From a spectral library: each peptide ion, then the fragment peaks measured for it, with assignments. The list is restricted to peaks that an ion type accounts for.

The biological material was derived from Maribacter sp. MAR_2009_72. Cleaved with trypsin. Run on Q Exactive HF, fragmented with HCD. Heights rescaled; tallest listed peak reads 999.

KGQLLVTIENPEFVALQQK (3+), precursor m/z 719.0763
(157.1341, 99) [int AL-CO]; (171.1125, 103) [int VA];
(173.1282, 81) [int VT-CO]; (185.1285, 156) [int AL];
(187.1437, 197) [int TI-CO]; (197.1283, 76) [int TI-H2O];
(199.1079, 319) [int PE-CO]; (199.1808, 118) [int LL-CO];
(201.1224, 84) [int VT]; (212.1034, 91) [int NP];
(215.1388, 154) [int TI]; (226.0829, 110) [int EN-H2O];
(227.1028, 656) [int PE]; (227.1749, 78) [int LL];
(242.1506, 135) [int QL]; (243.1344, 83) [int IE];
(244.0922, 97) [int EN]; (257.1607, 112) [y2-H2O];
(258.1446, 207) [y2-NH3]; (275.1716, 183) [y2];
(299.1718, 210) [int GQL]; (318.1803, 90) [int FVA];
(323.1357, 81) [int ENP-H2O]; (341.1447, 80) [int ENP];
(357.1757, 99) [int IEN]; (361.7299, 84) [b7-H2O^2+];
(374.1709, 210) [int PEF]; (385.2189, 204) [y3-H2O];
(386.2040, 256) [y3-NH3]; (403.2291, 202) [y3];
(412.2555, 108) [int GQLL]; (427.2680, 80) [b4];
(516.3163, 397) [y4]; (521.2882, 168) [y9-H2O^2+];
(530.2958, 402) [y9^2+]; (540.3533, 255) [b5];
(587.3522, 821) [y5]; (639.4211, 603) [b6];
(657.3591, 86) [int PEFVAL]; (686.4200, 597) [y6];
(722.4593, 275) [b7-H2O]; (740.4668, 517) [b7];
(816.4589, 80) [y7-NH3]; (833.4904, 999) [y7];
(835.5381, 103) [b8-H2O]; (853.5515, 504) [b8];
(944.5220, 155) [y8-H2O]; (962.5287, 252) [y8];
(982.5956, 560) [b9]; (1059.5824, 798) [y9];
(1079.6107, 182) [b10-NH3]; (1096.6360, 671) [b10];
(1173.6262, 122) [y10]; (1322.7432, 122) [b12]
Estimated confidence: very strong, 99%

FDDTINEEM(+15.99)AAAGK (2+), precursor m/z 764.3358
(120.0807, 627) [imm. F]; (129.1022, 301) [y1-H2O];
(130.0859, 122) [y1-NH3]; (147.1127, 330) [y1];
(186.1235, 78) [y2-H2O]; (204.1339, 345) [y2];
(235.1067, 175) [a2]; (257.1602, 71) [y3-H2O];
(258.1422, 72) [y3-NH3]; (263.1023, 341) [b2];
(275.1715, 479) [y3]; (314.0954, 112) [int DDT-H2O];
(332.1067, 159) [int DDT]; (346.2069, 173) [y4];
(378.1297, 349) [b3]; (417.2448, 137) [y5];
(451.1790, 60) [a4]; (461.1636, 350) [b4-H2O];
(479.1746, 450) [b4]; (564.2729, 208) [y6];
(574.2561, 122) [b5-H2O]; (693.3242, 188) [y7];
(758.3694, 93) [y8-CH4SO]; (822.3682, 288) [y8];
(872.4086, 443) [y9-CH4SO]; (918.4075, 81) [y9-H2O];
(919.3914, 86) [y9-NH3]; (936.4080, 999) [y9];
(947.3741, 70) [b8-NH3]; (1049.4905, 282) [y10];
(1150.5316, 95) [y11]; (1265.5623, 98) [y12]
Estimated confidence: very strong, 99%

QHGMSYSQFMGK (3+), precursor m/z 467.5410
(101.0711, 87) [a1]; (104.0529, 85) [imm. M];
(110.0712, 71) [imm. H]; (120.0806, 222) [imm. F];
(129.1021, 628) [y1-H2O]; (130.0861, 89) [y1-NH3];
(136.0754, 999) [imm. Y]; (147.1126, 138) [y1];
(186.1233, 177) [y2-H2O]; (187.1070, 32) [y2-NH3];
(198.0865, 22) [int SQ-H2O]; (204.1342, 397) [y2];
(216.0976, 160) [int SQ]; (248.1132, 107) [b2-H2O];
(249.0958, 142) [b2-NH3]; (262.1093, 23) [b5-H2O^2+];
(266.1237, 63) [b2]; (276.1329, 25) [int QF];
(305.1337, 24) [b3-H2O]; (306.1170, 137) [b3-NH3];
(323.1461, 66) [b3]; (335.1741, 167) [y3];
(363.1660, 84) [int SQF]; (436.1745, 28) [b4-H2O];
(437.1647, 45) [b4-NH3]; (439.1619, 23) [int GMSY];
(482.2421, 175) [y4]; (523.2081, 61) [b5-H2O];
(541.2159, 65) [b5]; (593.2777, 89) [y5-NH3];
(697.3318, 89) [y6]; (704.2787, 22) [b6]
Estimated confidence: very strong, 99%